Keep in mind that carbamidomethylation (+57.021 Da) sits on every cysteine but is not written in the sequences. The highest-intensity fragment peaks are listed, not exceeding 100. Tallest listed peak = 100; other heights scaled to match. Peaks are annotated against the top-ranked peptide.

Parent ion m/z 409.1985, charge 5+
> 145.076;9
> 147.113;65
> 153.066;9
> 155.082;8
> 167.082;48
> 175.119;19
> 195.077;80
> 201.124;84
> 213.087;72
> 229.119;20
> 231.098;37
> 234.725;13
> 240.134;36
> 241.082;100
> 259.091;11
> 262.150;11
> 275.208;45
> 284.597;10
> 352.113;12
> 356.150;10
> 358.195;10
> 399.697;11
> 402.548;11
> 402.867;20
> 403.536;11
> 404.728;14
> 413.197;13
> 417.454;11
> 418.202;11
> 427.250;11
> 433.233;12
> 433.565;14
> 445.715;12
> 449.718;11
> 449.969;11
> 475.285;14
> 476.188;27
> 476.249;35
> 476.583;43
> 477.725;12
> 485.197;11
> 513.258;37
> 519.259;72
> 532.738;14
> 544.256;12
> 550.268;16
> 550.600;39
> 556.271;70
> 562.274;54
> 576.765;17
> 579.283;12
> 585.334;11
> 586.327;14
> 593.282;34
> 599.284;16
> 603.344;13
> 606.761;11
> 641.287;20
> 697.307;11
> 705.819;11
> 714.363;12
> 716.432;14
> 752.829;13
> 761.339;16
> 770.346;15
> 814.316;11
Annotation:
147.113 → y1
275.208 → y2
475.285 → y4
603.344 → y5
716.432 → y6
427.250 → y7^2
433.233 → y10^3
476.249 → y11^3
519.259 → y12^3
562.274 → y13^3
229.119 → b2
585.334 → y5-18
586.327 → y5-17
201.124 → a2
433.565 → y10^3 isotope
476.583 → y11^3 isotope
Proposed peptide: VEEEEERCQHLQAEKK (high)
Mods: only the fixed ones | Elemental formula: C83H136N26O32S | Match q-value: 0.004 | Taxon: Homo sapiens | Residues whose order the peaks leave open: V1-E2, R7-Q9, A13-E14

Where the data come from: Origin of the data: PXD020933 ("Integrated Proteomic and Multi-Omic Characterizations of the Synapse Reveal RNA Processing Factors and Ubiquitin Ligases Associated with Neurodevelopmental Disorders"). The study's record names Homo sapiens and Mus musculus. The study maps the composition of the excitatory synapse by proteomics of postsynaptic density (PSD) preparations from human iPSC-derived induced neurons and third-trimester fetal human cortex. It also maps the interactors of the neurodevelopmental disorder proteins CUL3 and DDX3X by immunoprecipitation from adult mouse cortex, with IgG as control. Recorded for this sample: strain: hiPSC-derived induced neurons; material: induced neurons; time: 3 weeks; extract: postsynaptic density fraction. The peptides result from digestion with trypsin. Instrument used: Q Exactive. Fragmentation used: HCD.